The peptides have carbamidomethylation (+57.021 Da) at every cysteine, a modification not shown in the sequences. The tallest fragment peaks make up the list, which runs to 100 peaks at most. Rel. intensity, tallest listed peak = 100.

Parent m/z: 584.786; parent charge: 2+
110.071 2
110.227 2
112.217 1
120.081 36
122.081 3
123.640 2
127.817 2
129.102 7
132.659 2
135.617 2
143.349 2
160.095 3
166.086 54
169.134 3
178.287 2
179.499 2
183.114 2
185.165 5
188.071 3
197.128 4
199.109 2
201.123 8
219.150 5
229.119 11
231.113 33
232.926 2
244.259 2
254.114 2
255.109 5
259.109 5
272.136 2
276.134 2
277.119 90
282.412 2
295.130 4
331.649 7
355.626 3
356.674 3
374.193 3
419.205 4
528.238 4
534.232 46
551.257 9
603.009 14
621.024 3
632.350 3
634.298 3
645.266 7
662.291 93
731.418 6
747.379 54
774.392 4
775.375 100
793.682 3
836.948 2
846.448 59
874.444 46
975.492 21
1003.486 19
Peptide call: DRFDQLVEF 0.99
Formula: C53H77N13O17
Theoretical neutral mass: 1167.5560 Da
Matched intensity: 81%
Backbone bonds with an ion: 7 of 8
Observed mass: 1167.557 Da
Termini: one end was not made by the enzyme
Explained peaks: 775.375 b6, 662.291 b5, 277.119 y2-H2O, 846.448 a7, 166.086 y1, 747.379 a6, 534.232 b4, 874.444 b7, 120.081 imm. F, 975.492 a8, 1003.486 b8, 229.119 int(VE), 201.123 int(VE-CO), 645.266 b5-NH3, 331.649 b5++, 255.109 b2-NH3, 259.109 b4-NH3++, 419.205 b3, 295.130 y2, 634.298 a5, 272.136 b2

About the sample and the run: Species: Caenorhabditis elegans. Recorded for this sample: strain: syp-4::ha(ie29); gfp::cosa-1(meIs8); genotype: HA-tagged SYP-4, GFP-tagged COSA-1; material: meiotic nuclei from germline; time: young adult (48 hours after L1); medium: peptone-enriched nematode growth medium with E. coli OP50; treatment: bait: anti-HA antibody (SYP-4::HA); extract: anti-HA immunoprecipitation, in-gel digestion. The proteins underwent chymotrypsin digestion.